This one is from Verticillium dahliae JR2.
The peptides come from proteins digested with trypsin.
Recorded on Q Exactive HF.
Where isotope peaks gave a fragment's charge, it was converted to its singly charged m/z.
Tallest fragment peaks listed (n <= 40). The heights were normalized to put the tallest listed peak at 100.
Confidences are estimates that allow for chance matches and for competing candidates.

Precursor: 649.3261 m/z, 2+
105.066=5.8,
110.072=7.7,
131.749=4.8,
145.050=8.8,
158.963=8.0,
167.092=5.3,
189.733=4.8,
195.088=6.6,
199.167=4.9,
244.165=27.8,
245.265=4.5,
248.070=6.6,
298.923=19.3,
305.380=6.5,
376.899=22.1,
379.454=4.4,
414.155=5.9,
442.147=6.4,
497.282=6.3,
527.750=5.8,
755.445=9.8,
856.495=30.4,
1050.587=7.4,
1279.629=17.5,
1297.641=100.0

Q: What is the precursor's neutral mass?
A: It is 1296.638 Da, since (m/z − 1.00728) × 2 gives that value.

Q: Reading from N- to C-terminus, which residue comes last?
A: Lysine (K).

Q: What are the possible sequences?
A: SC[Carbamidomethyl]GHTNQLRPK, 0.99

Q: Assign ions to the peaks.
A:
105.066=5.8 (unknown),
110.072=7.7 (immonium H),
131.749=4.8 (unknown),
145.050=8.8 (unknown),
158.963=8.0 (unknown),
167.092=5.3 (unknown),
189.733=4.8 (unknown),
195.088=6.6 (unknown),
199.167=4.9 (unknown),
244.165=27.8 (y2),
245.265=4.5 (unknown),
248.070=6.6 (b2),
298.923=19.3 (unknown),
305.380=6.5 (unknown),
376.899=22.1 (unknown),
379.454=4.4 (unknown),
414.155=5.9 (a4),
442.147=6.4 (b4),
497.282=6.3 (y8++),
527.750=5.8 (b9++),
755.445=9.8 (y6),
856.495=30.4 (y7),
1050.587=7.4 (y9),
1279.629=17.5 (unknown),
1297.641=100.0 (prec)

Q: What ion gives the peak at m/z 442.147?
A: m/z 442.147 is identified as b4, representing the first 4 residues (SCGH), charge 1+.

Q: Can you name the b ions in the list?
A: b2, b4 and b9.

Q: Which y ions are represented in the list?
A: y2, y6, y7, y8 and y9.

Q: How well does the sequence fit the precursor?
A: The expected m/z is 649.3251, making the error +1.5 ppm.